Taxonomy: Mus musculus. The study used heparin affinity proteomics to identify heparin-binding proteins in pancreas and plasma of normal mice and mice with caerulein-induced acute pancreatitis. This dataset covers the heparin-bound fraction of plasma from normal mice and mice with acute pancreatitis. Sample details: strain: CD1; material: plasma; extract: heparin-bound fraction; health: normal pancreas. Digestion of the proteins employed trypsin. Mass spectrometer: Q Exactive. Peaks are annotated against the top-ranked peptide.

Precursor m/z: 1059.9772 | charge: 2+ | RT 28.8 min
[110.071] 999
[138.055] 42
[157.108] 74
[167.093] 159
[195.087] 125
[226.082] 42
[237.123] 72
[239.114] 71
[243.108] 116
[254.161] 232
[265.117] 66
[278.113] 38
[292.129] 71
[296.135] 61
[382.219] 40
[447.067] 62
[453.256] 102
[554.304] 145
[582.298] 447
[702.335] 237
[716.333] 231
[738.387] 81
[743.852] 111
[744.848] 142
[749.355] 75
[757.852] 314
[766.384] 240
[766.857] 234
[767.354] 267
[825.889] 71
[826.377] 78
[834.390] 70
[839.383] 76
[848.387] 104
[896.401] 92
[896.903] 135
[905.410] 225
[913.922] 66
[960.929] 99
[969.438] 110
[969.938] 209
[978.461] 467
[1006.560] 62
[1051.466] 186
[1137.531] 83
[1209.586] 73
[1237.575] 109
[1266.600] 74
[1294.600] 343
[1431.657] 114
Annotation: immonium H at 110.07 | int. GH-CO at 167.09 | int. GH at 195.09 | int. TY-CO at 237.12 | int. HT at 239.11 | int. NQ at 243.11 | b2 at 254.16 | int. TY at 265.12 | int. YN at 278.11 | y2-H2O at 292.13 | int. TGH at 296.14 | b4 at 382.22 | b5 at 453.26 | a6 at 554.30 | b6 at 582.30 | b15^2+ at 716.33 | a8 at 738.39 | b8-NH3 at 749.36 | b16-H2O^2+ at 757.85 | b8 at 766.38 | b16^2+ at 766.86 | b16^2+ iso1 at 767.35 | b17-H2O^2+ at 839.38 | b17^2+ at 848.39 | b18-H2O^2+ at 896.40 | b18-NH3^2+ at 896.90 | b18^2+ at 905.41 | b19-NH3^2+ at 960.93 | b19^2+ at 969.44 | b19^2+ iso1 at 969.94 | b10 at 978.46 | precursor-NH3^2+ at 1051.47 | a13 at 1209.59 | b13 at 1237.58 | a14 at 1266.60 | b14 at 1294.60 | b15 at 1431.66
Call: RPGAAEPSPDGTTGHTYNQY
Conf.: near certain, 99%
Elemental formula: C90H131N27O33
Calculated mass: 2117.9403 Da
Precursor error: -0.2 ppm
Explained intensity: 85%
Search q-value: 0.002
Protein: Fibronectin (Fn1, P11276)
Residues: 2425-2444
Precursor neutral mass: 2117.940 Da
Residues the ladder does not order: R1-P2, G3-A4, P7-S8, P9-D10, G11-T13